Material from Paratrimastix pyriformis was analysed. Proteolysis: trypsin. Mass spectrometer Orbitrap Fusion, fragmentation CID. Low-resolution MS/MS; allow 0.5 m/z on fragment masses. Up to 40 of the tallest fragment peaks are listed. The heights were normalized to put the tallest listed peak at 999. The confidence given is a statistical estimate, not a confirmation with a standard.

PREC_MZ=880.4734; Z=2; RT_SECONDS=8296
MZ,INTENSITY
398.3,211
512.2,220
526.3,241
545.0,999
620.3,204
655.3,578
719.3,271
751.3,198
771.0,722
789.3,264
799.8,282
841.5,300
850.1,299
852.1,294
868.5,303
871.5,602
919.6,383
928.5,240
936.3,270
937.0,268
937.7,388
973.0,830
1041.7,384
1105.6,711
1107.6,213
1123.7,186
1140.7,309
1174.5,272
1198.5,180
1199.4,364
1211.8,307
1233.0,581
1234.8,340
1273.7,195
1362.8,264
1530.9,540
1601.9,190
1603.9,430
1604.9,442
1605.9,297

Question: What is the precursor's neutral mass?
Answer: That works out to 1758.932 Da: (m/z − 1.00728) × 2.

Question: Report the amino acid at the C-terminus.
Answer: Arginine, i.e. R.

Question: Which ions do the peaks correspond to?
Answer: 620.3 -> y_6, 719.3 -> y_7, 919.6 -> y_9, 1105.6 -> y_10, 1234.8 -> y_11, 1362.8 -> y_12, 398.3 -> b_2, 526.3 -> b_3, 655.3 -> b_4, 841.5 -> b_5, 928.5 -> b_6, 1041.7 -> b_7, 1140.7 -> b_8, 1211.8 -> b_9, 1123.7 -> b_8-NH3, 871.5 -> precursor-H2O²⁺

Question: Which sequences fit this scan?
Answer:
- (+229.16)-PAQEWSIVASVMGR: 0.99

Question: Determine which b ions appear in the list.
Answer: b2, b3, b4, b5, b6, b7, b8 and b9.

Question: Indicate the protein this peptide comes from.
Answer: von Willebrand factor type A domain (PAPYR_1358, A0ABQ8USR7), residues 203 to 216.